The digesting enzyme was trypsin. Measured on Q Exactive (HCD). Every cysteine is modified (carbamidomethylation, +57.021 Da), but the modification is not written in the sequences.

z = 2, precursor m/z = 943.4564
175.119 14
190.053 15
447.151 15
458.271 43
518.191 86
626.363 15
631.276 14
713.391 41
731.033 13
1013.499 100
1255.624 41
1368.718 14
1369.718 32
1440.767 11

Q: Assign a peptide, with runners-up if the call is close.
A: [Acetyl]-M[Oxidation]EQALK[GG]GQDSPAPSVR, probability 99%

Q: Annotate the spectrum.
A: y1 (175.119), b1 (190.053), b3 (447.151), y4 (458.271), b4 (518.191), y6 (626.363), b5 (631.276), y7 (713.391), y10 (1013.499), y11 (1255.624), y12 (1368.718)

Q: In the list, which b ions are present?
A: b1, b3, b4 and b5.

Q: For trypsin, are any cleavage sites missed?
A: The peptide contains none.